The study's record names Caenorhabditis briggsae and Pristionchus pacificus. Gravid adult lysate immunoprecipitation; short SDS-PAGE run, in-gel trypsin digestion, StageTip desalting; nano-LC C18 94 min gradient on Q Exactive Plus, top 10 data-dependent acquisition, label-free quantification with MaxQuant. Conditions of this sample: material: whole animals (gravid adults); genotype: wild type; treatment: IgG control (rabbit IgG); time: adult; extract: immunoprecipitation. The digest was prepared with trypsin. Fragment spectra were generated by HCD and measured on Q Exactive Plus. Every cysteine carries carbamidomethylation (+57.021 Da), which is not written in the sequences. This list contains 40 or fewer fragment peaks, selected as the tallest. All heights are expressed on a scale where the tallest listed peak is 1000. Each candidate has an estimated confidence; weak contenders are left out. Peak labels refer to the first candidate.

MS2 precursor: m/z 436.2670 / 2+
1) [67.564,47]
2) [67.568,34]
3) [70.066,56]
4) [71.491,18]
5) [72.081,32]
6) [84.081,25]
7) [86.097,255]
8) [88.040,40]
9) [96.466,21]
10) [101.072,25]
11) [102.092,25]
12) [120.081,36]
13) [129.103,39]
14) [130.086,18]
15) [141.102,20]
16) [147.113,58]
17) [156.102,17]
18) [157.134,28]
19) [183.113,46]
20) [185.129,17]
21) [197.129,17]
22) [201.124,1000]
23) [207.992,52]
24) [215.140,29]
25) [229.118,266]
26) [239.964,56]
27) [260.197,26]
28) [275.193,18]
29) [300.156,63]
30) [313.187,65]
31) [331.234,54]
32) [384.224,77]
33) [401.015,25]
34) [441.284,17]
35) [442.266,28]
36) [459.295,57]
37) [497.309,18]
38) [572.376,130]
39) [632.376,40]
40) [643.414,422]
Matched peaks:
imm(K-17)	84.08
imm(L/I)	86.10
a1	88.04
imm(Q)	101.07
y1-18	129.10
y1-17	130.09
y1	147.11
internal LA-28	157.13
internal LA	185.13
a2	201.12
b2	229.12
y2	260.20
b3	300.16
internal ALQ	313.19
y3	331.23
internal ALQA	384.22
y4-18	441.28
y4-17	442.27
y4	459.30
y5	572.38
y6	643.41
Sequences that fit:
* DLALQALK (prob. 0.99)
Calculated mass: 870.5175 Da
Mass error: +2.3 ppm
From protein: Rpn-6.1 (WBGene00206285, A0A2A6BB37)
Precursor neutral mass: 870.519 Da
Order not fixed by the main ion series: D1-L2